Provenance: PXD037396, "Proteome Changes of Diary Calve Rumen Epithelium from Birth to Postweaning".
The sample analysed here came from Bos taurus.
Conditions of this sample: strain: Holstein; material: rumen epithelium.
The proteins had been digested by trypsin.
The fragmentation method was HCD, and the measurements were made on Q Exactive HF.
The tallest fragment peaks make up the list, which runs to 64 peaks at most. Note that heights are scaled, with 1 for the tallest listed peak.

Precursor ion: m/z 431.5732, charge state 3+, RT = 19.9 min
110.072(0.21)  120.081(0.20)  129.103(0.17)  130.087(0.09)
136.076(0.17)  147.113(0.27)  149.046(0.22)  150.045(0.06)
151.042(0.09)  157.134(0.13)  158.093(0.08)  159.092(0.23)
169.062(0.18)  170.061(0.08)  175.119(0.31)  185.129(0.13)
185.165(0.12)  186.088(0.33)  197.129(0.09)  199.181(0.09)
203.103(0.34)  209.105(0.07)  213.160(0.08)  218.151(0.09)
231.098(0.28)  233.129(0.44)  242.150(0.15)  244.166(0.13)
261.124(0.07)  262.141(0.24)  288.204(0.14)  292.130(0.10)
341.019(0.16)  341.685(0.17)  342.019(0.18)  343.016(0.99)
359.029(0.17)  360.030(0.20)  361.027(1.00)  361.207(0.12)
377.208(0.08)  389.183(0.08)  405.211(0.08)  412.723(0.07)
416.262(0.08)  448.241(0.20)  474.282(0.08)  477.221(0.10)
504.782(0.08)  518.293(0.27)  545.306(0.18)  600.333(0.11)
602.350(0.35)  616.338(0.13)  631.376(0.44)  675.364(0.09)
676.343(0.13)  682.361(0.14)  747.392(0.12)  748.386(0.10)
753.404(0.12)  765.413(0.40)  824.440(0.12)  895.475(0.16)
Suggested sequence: GQVLAAAHELQR (99%)
Mods: none
Chemical formula: C55H93N19O17
Monoisotopic mass: 1291.6997 Da
Precursor mass error: -1.5 ppm
Backbone bonds with an ion: 9 of 11
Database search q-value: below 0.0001
From protein: Spectrin beta chain (SPTBN2, A0AAA9TLS4)
Neutral mass: 1291.698 Da
Order taken from the database: G1-Q2, L10-Q11
Fragment assignments:
175.12 y1
416.26 y3
545.31 y4
682.36 y5
341.69 y5^2
753.40 y6
377.21 y6^2
824.44 y7
412.72 y7^2
895.48 y8
448.24 y8^2
504.78 y9^2
186.09 b2
169.06 b2-17
158.09 a2
110.07 imm(H)